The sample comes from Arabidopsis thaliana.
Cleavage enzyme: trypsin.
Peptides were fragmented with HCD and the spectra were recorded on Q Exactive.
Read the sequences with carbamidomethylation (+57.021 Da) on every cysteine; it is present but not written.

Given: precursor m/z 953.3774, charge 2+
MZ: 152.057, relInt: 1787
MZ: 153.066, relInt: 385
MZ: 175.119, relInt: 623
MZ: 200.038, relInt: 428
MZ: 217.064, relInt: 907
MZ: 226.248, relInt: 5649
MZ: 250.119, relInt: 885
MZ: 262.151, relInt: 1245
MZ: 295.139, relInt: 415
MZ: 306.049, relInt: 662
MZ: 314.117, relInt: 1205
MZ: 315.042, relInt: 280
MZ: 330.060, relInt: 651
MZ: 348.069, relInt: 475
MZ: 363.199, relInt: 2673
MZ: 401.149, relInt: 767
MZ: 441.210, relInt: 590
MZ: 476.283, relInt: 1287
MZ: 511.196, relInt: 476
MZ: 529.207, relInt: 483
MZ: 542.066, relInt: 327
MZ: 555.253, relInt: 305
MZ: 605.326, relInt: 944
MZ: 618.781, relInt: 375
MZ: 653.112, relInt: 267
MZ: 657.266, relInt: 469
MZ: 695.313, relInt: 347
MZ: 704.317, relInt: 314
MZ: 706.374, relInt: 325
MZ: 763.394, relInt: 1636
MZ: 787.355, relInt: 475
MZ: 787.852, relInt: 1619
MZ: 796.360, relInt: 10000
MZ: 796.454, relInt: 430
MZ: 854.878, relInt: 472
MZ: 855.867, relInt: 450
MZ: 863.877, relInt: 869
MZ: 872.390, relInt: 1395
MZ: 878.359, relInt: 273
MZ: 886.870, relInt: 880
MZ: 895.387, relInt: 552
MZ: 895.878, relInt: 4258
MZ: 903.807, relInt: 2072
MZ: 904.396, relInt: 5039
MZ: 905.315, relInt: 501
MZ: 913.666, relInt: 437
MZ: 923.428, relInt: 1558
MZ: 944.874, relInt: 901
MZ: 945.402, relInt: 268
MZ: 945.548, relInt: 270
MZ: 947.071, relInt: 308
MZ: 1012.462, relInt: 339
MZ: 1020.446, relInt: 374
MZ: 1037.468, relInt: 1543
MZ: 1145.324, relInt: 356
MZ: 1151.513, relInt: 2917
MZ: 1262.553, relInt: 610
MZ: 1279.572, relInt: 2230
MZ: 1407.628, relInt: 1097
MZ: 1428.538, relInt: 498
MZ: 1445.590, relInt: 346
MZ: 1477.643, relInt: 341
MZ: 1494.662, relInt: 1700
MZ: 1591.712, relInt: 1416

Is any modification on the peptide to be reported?
Yes, the following: phosphorylation on S1 and oxidation on M2.

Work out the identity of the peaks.
y1 +R (175.119); y2 +S (262.151); y3 +T (363.199); y4 +I (476.283); y5 +E (605.326); y6 +T (706.374); y7 +G (763.394); y8 +C (923.428); y9 +N (1037.468); y10 +N (1151.513); y11 +Q (1279.572); y12 +Q (1407.628); y12++ (704.317); y13 +S (1494.662); y14 +P (1591.712); y14++ (796.360); b2 +S(+79.97)M(+15.99) (315.042); y9-NH3 (1020.446); y11-NH3 (1262.553); y12-H2O++ (695.313); y13-NH3 (1477.643); y14-H2O++ (787.355); y14-NH3++ (787.852); b2-H3PO4 (217.064); b3-H3PO4 (314.117); b4-H3PO4 (401.149); b5-H3PO4 (529.207); b6-H3PO4 (657.266); b13-H3PO4 (1445.590); prec-H3PO4++ (904.396); prec-NH3++ (944.874); int(PSQQ) (441.210); int(PSQQN) (555.253)

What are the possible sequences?
S(+79.97)M(+15.99)PSQQNNCGTEITSR (0.99)